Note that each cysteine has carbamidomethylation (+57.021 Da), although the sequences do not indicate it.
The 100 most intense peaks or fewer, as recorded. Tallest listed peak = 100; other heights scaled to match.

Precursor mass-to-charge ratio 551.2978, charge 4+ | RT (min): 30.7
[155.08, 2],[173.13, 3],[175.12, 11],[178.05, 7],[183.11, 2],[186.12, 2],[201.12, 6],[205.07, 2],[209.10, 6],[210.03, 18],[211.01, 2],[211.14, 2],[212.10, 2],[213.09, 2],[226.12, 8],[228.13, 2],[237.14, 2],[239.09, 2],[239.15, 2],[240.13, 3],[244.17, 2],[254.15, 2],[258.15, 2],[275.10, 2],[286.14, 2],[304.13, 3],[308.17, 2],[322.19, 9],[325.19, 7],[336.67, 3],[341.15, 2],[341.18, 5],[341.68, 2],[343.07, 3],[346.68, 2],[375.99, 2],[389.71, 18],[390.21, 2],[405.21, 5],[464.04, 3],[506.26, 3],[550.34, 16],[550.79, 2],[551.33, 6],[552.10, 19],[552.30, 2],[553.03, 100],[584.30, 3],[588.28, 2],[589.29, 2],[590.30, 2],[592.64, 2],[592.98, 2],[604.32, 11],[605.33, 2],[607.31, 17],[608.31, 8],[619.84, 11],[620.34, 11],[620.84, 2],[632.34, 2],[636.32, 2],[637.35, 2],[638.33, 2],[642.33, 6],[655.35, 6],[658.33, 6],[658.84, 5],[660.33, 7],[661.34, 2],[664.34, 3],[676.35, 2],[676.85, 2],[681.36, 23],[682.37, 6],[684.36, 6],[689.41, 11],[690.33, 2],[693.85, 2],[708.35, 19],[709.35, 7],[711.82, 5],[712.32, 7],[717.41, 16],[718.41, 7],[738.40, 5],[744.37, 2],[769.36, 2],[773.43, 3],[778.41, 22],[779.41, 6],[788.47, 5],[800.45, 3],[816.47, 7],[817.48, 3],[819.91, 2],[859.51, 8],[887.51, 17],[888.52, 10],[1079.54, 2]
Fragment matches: 175.12 y1, 405.21 y3, 506.26 y4, 607.31 y5, 708.35 y6, 1079.54 y10, 658.33 y12²⁺, 693.85 y13²⁺, 604.32 b5, 717.41 b6, 816.47 b7, 887.51 b8, 619.84 b11²⁺, 655.35 b12²⁺, 589.29 y5-H2O, 690.33 y6-H2O, 819.91 y16-NH3²⁺, 689.41 a6, 788.47 a7, 859.51 a8, 286.14 internal-VDA, 308.17 internal-VAH, 608.31 y5 13C, 620.34 b11²⁺ 13C, 620.84 b11²⁺ 13C2, 658.84 y12²⁺ 13C, 709.35 y6 13C, 718.41 b6 13C, 817.48 b7 13C
Putative peptide: YRNIGIVAHVDAGKTTTTER (0.99)
Share of listed intensity explained: 33%
Measured neutral mass: 2201.162 Da
Residues whose order the peaks leave open: Y1-G5, H9-V10, G13-K14, T18-E19

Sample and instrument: Protease: trypsin. Instrument: Q Exactive HF; fragmentation: HCD.